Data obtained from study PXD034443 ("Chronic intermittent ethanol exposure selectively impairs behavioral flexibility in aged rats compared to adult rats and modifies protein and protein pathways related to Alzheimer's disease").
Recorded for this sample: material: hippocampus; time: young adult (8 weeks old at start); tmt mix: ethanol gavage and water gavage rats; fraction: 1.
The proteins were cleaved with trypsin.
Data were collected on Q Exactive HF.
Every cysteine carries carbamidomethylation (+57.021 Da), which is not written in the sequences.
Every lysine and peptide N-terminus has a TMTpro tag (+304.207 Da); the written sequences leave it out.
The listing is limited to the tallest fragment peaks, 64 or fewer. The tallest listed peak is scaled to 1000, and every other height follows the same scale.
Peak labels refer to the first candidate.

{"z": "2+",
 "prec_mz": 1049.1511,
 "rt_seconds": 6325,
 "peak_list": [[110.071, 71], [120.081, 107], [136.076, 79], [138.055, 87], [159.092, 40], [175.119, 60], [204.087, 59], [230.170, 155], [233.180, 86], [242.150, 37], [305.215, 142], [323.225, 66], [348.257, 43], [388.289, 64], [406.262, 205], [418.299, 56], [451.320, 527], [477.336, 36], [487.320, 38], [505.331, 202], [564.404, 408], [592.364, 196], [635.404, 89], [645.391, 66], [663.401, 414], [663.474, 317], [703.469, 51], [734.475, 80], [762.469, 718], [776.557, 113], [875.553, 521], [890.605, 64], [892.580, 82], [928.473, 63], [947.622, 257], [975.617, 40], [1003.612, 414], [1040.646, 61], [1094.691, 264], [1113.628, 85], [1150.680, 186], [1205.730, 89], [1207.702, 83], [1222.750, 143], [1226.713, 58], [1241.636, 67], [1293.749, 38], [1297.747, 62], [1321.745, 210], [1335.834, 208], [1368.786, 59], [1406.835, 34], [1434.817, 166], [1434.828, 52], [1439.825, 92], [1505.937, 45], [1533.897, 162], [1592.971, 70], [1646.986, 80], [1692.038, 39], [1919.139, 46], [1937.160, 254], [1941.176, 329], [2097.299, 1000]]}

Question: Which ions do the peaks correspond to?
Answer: {"451.32": "y1", "564.40": "y2", "663.47": "y3", "776.56": "y4", "890.61": "y5", "947.62": "y6", "1094.69": "y7", "1222.75": "y8", "1335.83": "y9", "1505.94": "y11", "1592.97": "y12", "1692.04": "y13", "406.26": "b1", "505.33": "b2", "592.36": "b3", "663.40": "b4", "762.47": "b5", "875.55": "b6", "1003.61": "b7", "1150.68": "b8", "1207.70": "b9", "1321.75": "b10", "1434.83": "b11", "1533.90": "b12", "1646.99": "b13", "1205.73": "y8-17", "487.32": "b2-18", "645.39": "b4-18", "477.34": "a2", "635.40": "a4", "734.48": "a5", "975.62": "a7", "1293.75": "a10", "1406.84": "a11", "1040.65": "precursor-17^2", "2097.30": "precursor", "242.15": "int LQ", "120.08": "immonium F", "305.22": "whole tag"}

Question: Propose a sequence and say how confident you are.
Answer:
1. TVSAVLQFGNIVLK (0.99)

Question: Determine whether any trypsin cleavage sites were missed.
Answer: Count: 0.